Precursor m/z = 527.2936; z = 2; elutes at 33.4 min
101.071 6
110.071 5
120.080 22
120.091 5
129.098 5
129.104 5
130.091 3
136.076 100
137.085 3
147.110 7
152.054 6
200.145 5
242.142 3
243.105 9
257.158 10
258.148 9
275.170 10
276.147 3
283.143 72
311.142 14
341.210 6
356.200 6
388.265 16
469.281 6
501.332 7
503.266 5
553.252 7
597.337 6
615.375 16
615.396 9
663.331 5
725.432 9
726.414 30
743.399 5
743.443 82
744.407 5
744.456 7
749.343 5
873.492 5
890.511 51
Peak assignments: 147.110: y1; 275.170: y2; 388.265: y3; 501.332: y4; 615.375: y5; 743.443: y6; 890.511: y7; 311.142: b2; 553.252: b4; 129.104: y1-H2O; 130.091: y1-NH3; 257.158: y2-H2O; 258.148: y2-NH3; 726.414: y6-NH3; 873.492: y7-NH3; 283.143: a2; 243.105: internal QN; 469.281: internal QNLI; 503.266: internal FQNL; 101.071: imm. Q; 120.080: imm. F; 136.076: imm. Y; 744.456: y6 M+1
Candidate: YFQNLIQK
Confidence: very high, 99%
Could also be: none found
Molecular formula: C50H76N12O13
Calculated mass: 1052.5655 Da
Precursor mass error: +6.8 ppm
Backbone bonds with an ion: 7 of 7
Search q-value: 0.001

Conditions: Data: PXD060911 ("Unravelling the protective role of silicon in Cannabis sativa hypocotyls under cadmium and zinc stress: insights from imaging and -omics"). The specimen is from Cannabis sativa. The study asks how cadmium and zinc stress affect bast fibre formation in young hemp hypocotyls, and whether silicon protects against them. Plants were grown as control, silicon alone, cadmium, cadmium plus silicon, zinc, and zinc plus silicon, with 4 biological replicates each. Hypocotyl cell wall proteins were extracted in fractions and analysed by proteomics alongside microscopy. Protein cleavage by trypsin. The instrument was TripleTOF 6600, and the fragmentation method was CID.